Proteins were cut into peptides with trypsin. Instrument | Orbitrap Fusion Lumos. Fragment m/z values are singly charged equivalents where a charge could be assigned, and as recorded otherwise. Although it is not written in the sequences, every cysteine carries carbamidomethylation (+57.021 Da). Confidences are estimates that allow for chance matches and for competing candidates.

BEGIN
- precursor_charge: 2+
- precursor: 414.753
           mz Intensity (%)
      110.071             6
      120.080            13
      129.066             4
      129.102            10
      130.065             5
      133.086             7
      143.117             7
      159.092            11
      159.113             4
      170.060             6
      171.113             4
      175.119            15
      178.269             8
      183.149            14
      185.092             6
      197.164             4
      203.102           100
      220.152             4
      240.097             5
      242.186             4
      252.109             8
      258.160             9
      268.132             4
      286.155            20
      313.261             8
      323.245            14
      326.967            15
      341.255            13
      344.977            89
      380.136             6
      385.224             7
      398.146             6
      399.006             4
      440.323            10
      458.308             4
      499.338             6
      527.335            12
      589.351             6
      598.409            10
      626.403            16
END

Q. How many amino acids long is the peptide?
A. 7 residues in total.

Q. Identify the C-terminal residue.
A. Residue: serine (S).

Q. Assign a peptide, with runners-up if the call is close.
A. KLVWVPS (confidence 90%)

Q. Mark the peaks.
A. 203.102 y2; 242.186 b2; 341.255 b3; 527.335 b4; 626.403 b5; 185.092 y2-H2O; 323.245 b3-H2O; 313.261 a3; 499.338 a4; 598.409 a5; 385.224 internal VWV; 159.092 Imm-W

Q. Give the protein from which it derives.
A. Myosin-9 (MYH9, P35579, Homo sapiens), residues 30 to 36 (shared; other genes: 2).

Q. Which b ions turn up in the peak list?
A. b2, b3, b4 and b5.